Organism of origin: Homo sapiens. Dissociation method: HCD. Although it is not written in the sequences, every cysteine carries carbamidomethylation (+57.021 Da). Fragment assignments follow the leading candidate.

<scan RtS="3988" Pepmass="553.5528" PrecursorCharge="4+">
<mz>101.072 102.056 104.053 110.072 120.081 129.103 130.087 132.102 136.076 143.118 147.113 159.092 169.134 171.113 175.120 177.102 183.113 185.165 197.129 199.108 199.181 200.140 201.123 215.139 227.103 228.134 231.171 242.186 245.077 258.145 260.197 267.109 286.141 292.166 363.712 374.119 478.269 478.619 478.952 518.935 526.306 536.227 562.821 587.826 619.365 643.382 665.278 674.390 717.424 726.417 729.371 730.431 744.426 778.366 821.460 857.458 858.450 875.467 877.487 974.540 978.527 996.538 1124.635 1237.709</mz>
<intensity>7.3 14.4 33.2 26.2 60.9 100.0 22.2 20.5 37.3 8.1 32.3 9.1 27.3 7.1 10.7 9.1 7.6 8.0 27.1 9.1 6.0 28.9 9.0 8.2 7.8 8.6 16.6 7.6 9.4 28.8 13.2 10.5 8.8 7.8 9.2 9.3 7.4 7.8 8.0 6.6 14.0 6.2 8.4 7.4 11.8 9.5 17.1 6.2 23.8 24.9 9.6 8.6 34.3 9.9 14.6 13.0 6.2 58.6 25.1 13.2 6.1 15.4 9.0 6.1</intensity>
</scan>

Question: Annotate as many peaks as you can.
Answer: y1-H2O+ 129.10 | immonium Y 136.08 | y1+ 147.11 | immonium H 110.07 | y12++ 717.42 | y1-NH3+ 130.09 | b5+ 665.28 | y8+ 996.54 | immonium E 102.06 | y4+ 526.31 | y2+ 260.20 | y10++ 619.37 | b6+ 778.37 | internal EDE 374.12 | y9+ 1124.64 | y9++ 562.82 | y12+++ isotope 478.95 | b2+ 292.17 | y12+++ 478.62 | y2-H2O+ 242.19 | y8-H2O+ 978.53 | y10+ 1237.71

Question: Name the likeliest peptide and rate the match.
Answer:
1. YKEDEIPVLKDELIHELK [very strong, 99%]

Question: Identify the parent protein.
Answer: Eukaryotic translation initiation factor 5B (EIF5B, O60841), residues 951 to 968.

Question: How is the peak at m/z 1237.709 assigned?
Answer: Identity of m/z 1237.709: y10+ - the last 10 residues (LKDELIHELK), charge 1+.

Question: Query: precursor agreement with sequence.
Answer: Referenced to the computed m/z of 553.5531, the error is -0.6 ppm.